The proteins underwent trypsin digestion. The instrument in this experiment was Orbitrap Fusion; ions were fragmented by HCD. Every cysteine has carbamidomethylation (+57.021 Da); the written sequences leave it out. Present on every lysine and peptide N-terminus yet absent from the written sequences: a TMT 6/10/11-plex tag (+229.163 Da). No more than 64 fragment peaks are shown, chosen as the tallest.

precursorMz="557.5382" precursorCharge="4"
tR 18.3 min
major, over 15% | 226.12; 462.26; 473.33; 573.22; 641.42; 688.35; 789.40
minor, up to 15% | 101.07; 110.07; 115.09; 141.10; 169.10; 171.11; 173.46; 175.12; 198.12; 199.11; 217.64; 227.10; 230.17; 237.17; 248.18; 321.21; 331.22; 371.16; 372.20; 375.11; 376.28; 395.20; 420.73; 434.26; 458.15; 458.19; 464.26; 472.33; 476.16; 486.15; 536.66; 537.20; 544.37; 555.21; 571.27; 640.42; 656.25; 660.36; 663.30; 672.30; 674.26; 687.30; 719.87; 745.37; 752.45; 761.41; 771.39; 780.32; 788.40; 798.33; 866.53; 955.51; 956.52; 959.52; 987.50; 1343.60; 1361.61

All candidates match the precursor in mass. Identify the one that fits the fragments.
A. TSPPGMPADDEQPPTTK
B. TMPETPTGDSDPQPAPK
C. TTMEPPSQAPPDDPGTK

B, namely TMPETPTGDSDPQPAPK. b and y ions with a match: 2 for A, 14 for B and 4 for C.

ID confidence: confident
Matched peaks:
473.33 → y(2)
641.42 → y(4)
789.40 → b(5)
688.35 → b(4)
462.26 → b(2)
573.22 → PTGDSD internal
226.12 → PQ internal
237.17 → y(2) 2+
376.28 → y(1)
761.41 → a(5)
141.10 → PA-CO internal
169.10 → PA internal
230.17 → intact tag
544.37 → y(3)
771.39 → b(5)-H2O
321.21 → y(4) 2+
660.36 → a(4)
331.22 → b(1)
371.16 → PTGD internal
866.53 → y(6)
1361.61 → b(11)
199.11 → TP internal
1343.60 → b(11)-H2O
171.11 → TP-CO internal
434.26 → a(2)
227.10 → PE internal
101.07 → Q immonium
198.12 → PQ-CO internal
752.45 → y(5)-NH3
987.50 → b(7)
458.19 → PTGDS internal
719.87 → y(12) 2+
375.11 → GDSD internal